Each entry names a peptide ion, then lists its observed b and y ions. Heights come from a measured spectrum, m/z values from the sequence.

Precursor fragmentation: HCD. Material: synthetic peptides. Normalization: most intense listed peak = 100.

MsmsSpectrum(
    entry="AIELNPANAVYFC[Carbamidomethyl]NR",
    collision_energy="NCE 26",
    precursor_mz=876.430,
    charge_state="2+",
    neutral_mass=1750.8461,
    mz=np.array([175.119,185.128,289.162,314.171,427.255,449.193,541.298,596.261,606.285,638.351,663.306,709.388,759.324,823.431,858.393,894.468,929.430,993.536,1043.473,1114.510,1211.563,1325.606,1438.690,1567.732]),
    intensity=np.array([1.0,26.0,3.0,44.0,14.0,10.0,15.0,16.0,17.0,1.0,5.0,1.0,32.0,2.0,18.0,4.0,14.0,2.0,14.0,6.0,100.0,24.0,5.0,2.0]),
    ann=["y1","b2","y2","b3","b4","y3","b5","y4","y10^2","b6","y11^2","b7","y5","b8","y6","b9","y7","b10","y8","y9","y10","y11","y12","y13"]
)

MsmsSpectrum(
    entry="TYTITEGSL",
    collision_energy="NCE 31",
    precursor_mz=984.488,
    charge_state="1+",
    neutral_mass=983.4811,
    mz=np.array([132.102,265.118,276.155,366.166,479.250,506.246,580.298]),
    intensity=np.array([13.1,67.2,16.4,100.0,14.8,37.7,13.1]),
    ann=["y1","b2","y3","b3","b4","y5","b5"]
)

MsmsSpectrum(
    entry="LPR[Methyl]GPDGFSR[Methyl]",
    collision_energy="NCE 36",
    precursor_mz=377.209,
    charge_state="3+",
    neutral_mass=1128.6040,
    mz=np.array([189.135,212.121,276.167,346.672,423.235,438.282,460.241,480.257,508.767,595.283,650.362,692.336,749.358]),
    intensity=np.array([44.0,1.0,38.0,4.0,9.0,5.0,13.0,88.0,100.0,21.0,2.0,16.0,48.0]),
    ann=["y1","y3^2","y2","y6^2","y3","b4","y8^2","y4","y9^2","y5","b6","y6","y7"]
)

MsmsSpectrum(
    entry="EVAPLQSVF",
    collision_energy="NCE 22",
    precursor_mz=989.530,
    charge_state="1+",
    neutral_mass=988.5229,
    mz=np.array([397.208,480.245,510.292,638.351,690.382,725.383,761.419,824.451]),
    intensity=np.array([2.0,8.0,4.0,21.0,100.0,19.0,30.0,38.0]),
    ann=["b4","y4","b5","b6","y6","b7","y7","b8"]
)

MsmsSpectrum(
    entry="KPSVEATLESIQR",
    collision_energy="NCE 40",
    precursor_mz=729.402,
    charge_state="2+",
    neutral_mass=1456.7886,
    mz=np.array([175.119,226.155,303.178,313.187,412.255,416.262,503.294,632.336,665.354,745.420,826.467,846.468,917.505,1046.548,1145.616,1232.648,1329.701]),
    intensity=np.array([100.0,58.0,9.0,5.0,4.0,8.0,54.0,25.0,3.0,30.0,3.0,47.0,83.0,81.0,34.0,66.0,48.0]),
    ann=["y1","b2","y2","b3","b4","y3","y4","y5","y12^2","y6","b8","y7","y8","y9","y10","y11","y12"]
)

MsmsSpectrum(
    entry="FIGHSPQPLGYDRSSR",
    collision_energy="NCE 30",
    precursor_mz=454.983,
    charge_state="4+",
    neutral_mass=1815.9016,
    mz=np.array([175.119,253.146,261.160,349.183,350.849,384.195,420.702,455.240,477.244,500.583,505.284,519.590,525.770,542.272,557.285,589.799,620.311,638.326,639.325,681.842,767.383]),
    intensity=np.array([4.0,4.0,4.0,2.0,5.0,2.0,20.0,10.0,14.0,4.0,4.0,7.0,100.0,6.0,4.0,2.0,2.0,33.0,11.0,24.0,4.0]),
    ann=["y1","y4^2","b2","y3","y9^3","b7^2","y7^2","b4","y8^2","y13^3","y4","y14^3","y9^2","b5","y15^3","y10^2","y5","y11^2","b6","y12^2","b7"]
)